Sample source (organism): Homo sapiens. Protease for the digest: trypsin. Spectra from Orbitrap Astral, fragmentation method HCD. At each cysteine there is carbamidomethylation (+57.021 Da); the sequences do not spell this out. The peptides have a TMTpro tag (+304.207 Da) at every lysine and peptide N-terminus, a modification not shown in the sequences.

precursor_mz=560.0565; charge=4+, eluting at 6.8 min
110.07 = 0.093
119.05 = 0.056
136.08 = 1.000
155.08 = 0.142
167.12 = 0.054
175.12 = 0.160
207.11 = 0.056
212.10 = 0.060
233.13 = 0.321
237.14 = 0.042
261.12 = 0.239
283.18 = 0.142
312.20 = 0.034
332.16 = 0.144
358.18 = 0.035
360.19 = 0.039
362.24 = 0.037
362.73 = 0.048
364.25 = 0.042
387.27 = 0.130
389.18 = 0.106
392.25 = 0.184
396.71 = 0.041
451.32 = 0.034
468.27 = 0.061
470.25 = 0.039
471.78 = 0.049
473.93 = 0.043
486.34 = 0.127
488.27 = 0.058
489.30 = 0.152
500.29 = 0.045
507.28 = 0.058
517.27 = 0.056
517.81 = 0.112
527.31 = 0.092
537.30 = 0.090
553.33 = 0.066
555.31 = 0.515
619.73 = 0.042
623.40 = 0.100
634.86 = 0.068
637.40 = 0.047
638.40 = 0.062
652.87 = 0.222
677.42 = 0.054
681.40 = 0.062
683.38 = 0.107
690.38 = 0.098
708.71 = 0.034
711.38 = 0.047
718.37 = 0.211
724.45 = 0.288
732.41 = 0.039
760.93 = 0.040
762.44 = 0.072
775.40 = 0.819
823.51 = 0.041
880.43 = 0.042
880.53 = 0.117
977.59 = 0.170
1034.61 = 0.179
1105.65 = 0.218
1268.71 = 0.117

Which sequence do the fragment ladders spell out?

Precursor record: m/z 560.0565 | charge 4+ | neutral mass 2236.197 Da.

y series, read from the C-terminus, beginning at water plus a proton (19.018):
y1 175.12: +156.10 = R
y3 387.27: +212.15 = a gap consistent with L/I + V
y4 486.34: +99.07 = V
y5 623.40: +137.06 = H
y6 724.45: +101.05 = T
y7 823.51: +99.06 = V
y8 880.53: +57.02 = G
y9 977.59: +97.06 = P
y10 1034.61: +57.02 = G
y11 1105.65: +71.04 = A
y12 1268.71: +163.06 = Y
The last y ion falls 968.49 short of MH+, which corresponds to a gap, not read here

b series, read from the N-terminus, starting from a proton (1.007):
b1 392.25: +391.24 = S with the terminal +304.21
b2 555.31: +163.06 = Y
b3 718.37: +163.06 = Y
b4 775.40: +57.03 = G

Joining the ladders at b 775.40 and y 1268.71: 194.10 = possibly P + P

Result: SYYG[gap 194.10]YAGPGVTHV[gap 212.15]R, incomplete where a mass is shown.

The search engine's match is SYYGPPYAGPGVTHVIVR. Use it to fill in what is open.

194.10 = PP (calculated 194.106)
212.15 = IV (calculated 212.152)
Peptide mass: 2236.197 Da (calculated).

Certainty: secure
Identified fragments: 175.12 -> y1 | 387.27 -> y3 | 486.34 -> y4 | 623.40 -> y5 | 312.20 -> y5++ | 724.45 -> y6 | 362.73 -> y6++ | 823.51 -> y7 | 880.53 -> y8 | 977.59 -> y9 | 489.30 -> y9++ | 1034.61 -> y10 | 517.81 -> y10++ | 1105.65 -> y11 | 553.33 -> y11++ | 1268.71 -> y12 | 634.86 -> y12++ | 683.38 -> y13++ | 488.27 -> y14+++ | 507.28 -> y15+++ | 392.25 -> b1 | 555.31 -> b2 | 718.37 -> b3 | 775.40 -> b4 | 537.30 -> b2-H2O | 364.25 -> a1 | 527.31 -> a2 | 690.38 -> a3 | 155.08 -> int. GP | 212.10 -> int. GPG | 233.13 -> int. PY-CO | 237.14 -> int. HV | 261.12 -> int. PY | 332.16 -> int. PYA | 358.18 -> int. PPY | 389.18 -> int. PYAG | 110.07 -> imm. H | 136.08 -> imm. Y